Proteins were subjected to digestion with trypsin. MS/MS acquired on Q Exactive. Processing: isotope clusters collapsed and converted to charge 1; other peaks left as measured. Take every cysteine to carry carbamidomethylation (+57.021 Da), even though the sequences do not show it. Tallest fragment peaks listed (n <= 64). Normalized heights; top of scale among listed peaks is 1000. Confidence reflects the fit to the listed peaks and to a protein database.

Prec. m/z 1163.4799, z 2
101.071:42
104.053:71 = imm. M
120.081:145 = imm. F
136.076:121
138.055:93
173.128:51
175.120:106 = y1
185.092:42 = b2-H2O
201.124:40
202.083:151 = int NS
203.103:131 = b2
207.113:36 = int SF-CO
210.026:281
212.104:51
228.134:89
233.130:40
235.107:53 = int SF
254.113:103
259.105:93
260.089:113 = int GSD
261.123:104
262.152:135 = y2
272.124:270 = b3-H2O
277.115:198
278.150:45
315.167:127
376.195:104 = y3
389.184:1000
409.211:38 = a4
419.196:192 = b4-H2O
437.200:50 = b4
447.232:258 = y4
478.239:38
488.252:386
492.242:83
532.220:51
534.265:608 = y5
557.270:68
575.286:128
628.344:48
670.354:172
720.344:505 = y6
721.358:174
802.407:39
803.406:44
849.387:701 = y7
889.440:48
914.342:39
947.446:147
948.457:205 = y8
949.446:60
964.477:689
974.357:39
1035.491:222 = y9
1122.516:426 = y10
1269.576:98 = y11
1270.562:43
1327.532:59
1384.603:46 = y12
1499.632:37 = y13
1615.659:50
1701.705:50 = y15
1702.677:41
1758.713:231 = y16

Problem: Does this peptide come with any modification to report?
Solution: Modifications to report: none.

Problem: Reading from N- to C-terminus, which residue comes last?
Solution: Arginine [R].

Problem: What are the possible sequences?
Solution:
* TTSFMGSDDDFSSVEWSANSR: 0.99

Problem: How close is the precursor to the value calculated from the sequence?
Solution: Expected m/z 1163.4819; deviation -1.7 ppm.

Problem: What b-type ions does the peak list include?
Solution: b2 and b4.